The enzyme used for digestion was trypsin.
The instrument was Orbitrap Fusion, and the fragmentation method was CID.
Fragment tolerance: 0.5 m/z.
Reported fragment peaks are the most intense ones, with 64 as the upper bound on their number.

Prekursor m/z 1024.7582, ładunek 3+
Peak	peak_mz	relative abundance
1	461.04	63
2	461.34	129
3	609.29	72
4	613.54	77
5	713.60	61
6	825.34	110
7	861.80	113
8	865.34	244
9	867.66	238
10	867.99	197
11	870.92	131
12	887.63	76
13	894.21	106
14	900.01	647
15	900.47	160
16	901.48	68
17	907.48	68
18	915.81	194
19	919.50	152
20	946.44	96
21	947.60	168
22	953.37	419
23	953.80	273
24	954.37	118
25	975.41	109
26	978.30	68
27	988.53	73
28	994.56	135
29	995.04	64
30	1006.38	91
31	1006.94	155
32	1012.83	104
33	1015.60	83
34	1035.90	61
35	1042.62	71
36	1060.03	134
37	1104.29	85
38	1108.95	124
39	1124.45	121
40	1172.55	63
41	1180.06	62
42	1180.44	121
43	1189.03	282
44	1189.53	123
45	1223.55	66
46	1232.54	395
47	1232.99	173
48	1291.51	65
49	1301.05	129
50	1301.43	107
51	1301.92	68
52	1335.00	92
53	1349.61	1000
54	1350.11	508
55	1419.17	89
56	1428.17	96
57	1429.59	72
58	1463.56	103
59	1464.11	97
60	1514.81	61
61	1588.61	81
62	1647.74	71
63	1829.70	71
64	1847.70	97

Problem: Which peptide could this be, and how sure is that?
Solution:
1. TLC[Carbamidomethyl]PHSC[Carbamidomethyl]GVC[Carbamidomethyl]SIIC[Carbamidomethyl]SDRDESC[Carbamidomethyl]SSWAK [very high, 99%]

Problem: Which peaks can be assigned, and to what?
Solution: 609.29 = b5; 613.54 = y10++; 825.34 = y7; 867.99 = y22+++; 900.01 = y23+++; 907.48 = y15++; 953.37 = y24+++; 1060.03 = b18++; 1108.95 = y19++; 1124.45 = b19++; 1172.55 = b10; 1180.06 = y20-H2O++; 1189.03 = y20++; 1223.55 = y21-H2O++; 1232.54 = y21++; 1291.51 = b22++; 1301.05 = y22++; 1335.00 = b23++; 1349.61 = y23++; 1419.17 = b24-H2O++; 1428.17 = b24++; 1429.59 = y24++; 1463.56 = b25++; 1829.70 = b16-H2O; 1847.70 = b16

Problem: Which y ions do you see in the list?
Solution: y7, y10, y15, y19, y20, y21, y22, y23 and y24.

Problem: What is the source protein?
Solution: ShKT domain-containing protein (AB1Y20_010548, A0AB34IRD8), residues 50 to 75.